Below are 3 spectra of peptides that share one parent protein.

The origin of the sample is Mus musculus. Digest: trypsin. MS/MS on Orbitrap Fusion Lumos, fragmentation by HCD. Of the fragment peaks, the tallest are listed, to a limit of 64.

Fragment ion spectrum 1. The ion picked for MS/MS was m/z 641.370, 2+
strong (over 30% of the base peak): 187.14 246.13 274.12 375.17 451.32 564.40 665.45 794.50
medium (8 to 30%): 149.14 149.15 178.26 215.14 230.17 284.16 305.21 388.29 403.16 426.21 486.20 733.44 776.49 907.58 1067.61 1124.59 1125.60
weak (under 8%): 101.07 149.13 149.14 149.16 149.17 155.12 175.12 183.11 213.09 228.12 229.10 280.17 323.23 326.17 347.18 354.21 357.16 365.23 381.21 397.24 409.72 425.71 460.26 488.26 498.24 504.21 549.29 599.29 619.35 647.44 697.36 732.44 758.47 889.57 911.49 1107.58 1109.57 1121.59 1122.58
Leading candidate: TIC[+57.0215]IETIK[+304.2071] 90%
Fragment assignments: 187.14 a2, 215.14 b2, 246.13 internal-IC[+57.0215]-CO, 274.12 internal-IC[+57.0215], 305.21 cleaved tag, 347.18 a3, 357.16 b3-H2O, 375.17 b3, 403.16 internal-C[+57.0215]IE, 451.32 y1, 460.26 a4, 488.26 b4, 504.21 internal-C[+57.0215]IET, 564.40 y2, 599.29 b5-H2O, 647.44 y3-H2O, 665.45 y3, 776.49 y4-H2O, 794.50 y4, 889.57 y5-H2O, 907.58 y5, 1067.61 y6

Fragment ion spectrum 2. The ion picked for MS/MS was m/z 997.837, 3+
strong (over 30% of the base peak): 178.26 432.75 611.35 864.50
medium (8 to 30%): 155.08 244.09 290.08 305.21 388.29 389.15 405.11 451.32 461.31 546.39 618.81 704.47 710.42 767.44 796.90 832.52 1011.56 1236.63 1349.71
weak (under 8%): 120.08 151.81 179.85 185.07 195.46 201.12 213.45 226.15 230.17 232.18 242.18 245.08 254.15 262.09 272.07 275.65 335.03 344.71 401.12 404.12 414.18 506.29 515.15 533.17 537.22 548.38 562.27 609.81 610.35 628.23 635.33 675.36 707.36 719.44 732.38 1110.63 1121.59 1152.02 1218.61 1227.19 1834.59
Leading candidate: IK[+304.2071]GTQC[+57.0215]EDINEC[+57.0215]EVFPGVC[+57.0215]K[+304.2071] 99%
Fragment assignments: 120.08 Imm-F, 155.08 internal-PG, 244.09 internal-NE, 245.08 internal-ED, 254.15 internal-PGV, 262.09 internal-C[+57.0215]E-CO, 272.07 internal-C[+57.0215]E-H2O, 290.08 internal-C[+57.0215]E, 305.21 cleaved tag, 389.15 internal-C[+57.0215]EV, 404.12 internal-NEC[+57.0215], 405.11 internal-C[+57.0215]ED, 414.18 internal-PGVC[+57.0215], 432.75 y5++, 451.32 y1, 506.29 y6++, 533.17 internal-QC[+57.0215]ED, 546.39 b2, 609.81 b8-H2O++, 611.35 y2, 618.81 b8++, 675.36 b9++, 704.47 b4, 710.42 y3, 719.44 internal-K[+304.2071]GTQ, 732.38 b10++, 767.44 y4, 796.90 b11++, 832.52 b5, 864.50 y5, 1011.56 y6, 1110.63 y7, 1121.59 b7, 1218.61 b8-H2O, 1236.63 b8, 1349.71 b9

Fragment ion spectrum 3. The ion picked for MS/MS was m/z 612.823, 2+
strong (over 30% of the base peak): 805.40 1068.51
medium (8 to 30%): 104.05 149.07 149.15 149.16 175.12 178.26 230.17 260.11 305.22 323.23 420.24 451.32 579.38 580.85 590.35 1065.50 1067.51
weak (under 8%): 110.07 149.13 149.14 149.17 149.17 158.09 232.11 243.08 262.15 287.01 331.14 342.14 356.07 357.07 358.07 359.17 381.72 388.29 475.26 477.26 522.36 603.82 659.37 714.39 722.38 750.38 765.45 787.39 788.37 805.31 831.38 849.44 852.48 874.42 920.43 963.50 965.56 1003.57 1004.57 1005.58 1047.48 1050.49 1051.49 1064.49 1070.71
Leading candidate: [+304.2071]-N[+0.9840]GLC[+57.0215]VNSR 99%
Fragment assignments: 158.09 y1-NH3, 175.12 y1, 262.15 y2, 305.22 cleaved tag, 331.14 internal-GLC[+57.0215], 359.17 y3-NH3, 420.24 b1, 475.26 y4, 477.26 b2, 590.35 b3, 603.82 p-H2O++, 722.38 a4, 750.38 b4, 787.39 y7-H2O, 788.37 y7-NH3, 805.40 y7, 849.44 b5, 963.50 b6

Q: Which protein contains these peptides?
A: Fibrillin-1 (Fbn1, Q61554).